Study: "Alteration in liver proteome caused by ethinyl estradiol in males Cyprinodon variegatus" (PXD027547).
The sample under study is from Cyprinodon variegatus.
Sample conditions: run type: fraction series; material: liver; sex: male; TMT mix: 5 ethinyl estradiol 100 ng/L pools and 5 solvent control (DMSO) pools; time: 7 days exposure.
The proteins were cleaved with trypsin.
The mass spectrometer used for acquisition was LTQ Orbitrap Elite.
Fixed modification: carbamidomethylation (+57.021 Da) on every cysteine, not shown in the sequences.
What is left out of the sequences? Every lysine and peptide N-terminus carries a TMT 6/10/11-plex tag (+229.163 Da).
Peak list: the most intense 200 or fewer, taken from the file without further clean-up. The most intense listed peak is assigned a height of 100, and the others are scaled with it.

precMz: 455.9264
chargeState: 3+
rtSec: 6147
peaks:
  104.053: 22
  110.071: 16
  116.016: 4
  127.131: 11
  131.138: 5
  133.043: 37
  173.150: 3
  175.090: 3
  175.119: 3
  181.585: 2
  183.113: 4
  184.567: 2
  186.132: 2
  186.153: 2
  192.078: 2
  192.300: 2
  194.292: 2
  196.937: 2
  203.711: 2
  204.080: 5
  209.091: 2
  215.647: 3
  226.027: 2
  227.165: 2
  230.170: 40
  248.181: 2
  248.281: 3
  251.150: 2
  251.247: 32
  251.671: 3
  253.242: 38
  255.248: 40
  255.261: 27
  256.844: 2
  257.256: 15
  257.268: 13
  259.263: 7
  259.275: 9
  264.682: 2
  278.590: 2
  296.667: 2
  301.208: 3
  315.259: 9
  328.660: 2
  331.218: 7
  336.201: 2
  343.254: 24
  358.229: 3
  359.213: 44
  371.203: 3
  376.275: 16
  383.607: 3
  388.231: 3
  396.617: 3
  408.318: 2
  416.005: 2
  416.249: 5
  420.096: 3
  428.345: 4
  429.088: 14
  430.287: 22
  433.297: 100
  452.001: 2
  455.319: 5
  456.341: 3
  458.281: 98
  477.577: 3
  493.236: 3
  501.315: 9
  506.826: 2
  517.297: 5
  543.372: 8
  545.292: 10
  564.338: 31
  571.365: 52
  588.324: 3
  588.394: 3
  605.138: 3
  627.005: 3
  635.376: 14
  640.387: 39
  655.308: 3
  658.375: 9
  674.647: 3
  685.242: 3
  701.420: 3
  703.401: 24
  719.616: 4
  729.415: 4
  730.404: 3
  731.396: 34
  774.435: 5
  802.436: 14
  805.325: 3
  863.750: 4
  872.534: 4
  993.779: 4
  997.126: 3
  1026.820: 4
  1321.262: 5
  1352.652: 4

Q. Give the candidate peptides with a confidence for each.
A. EVLCAMGK
Probability: 99%

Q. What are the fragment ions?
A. 104.05 (immonium M), 127.13 (reporter ion), 131.14 (reporter ion), 133.04 (immonium C(cam)), 230.17 (cleaved tag), 331.22 (a1), 359.21 (b1), 376.28 (y1), 430.29 (a2), 433.30 (y2), 458.28 (b2), 543.37 (a3), 564.34 (y3), 571.37 (b3), 635.38 (y4), 703.40 (a4), 731.40 (b4), 774.44 (a5), 802.44 (b5)

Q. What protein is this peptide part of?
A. Amine oxidase (A0A3Q2DHG4), residues 392 to 399.

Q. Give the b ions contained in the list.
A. b1, b2, b3, b4 and b5.

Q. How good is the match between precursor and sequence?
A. The mass error is +0.9 ppm, as the calculated m/z is 455.9260.

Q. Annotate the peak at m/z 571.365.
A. mz=571.365; ion=b3; description=the first 3 residues (EVL), charge 1+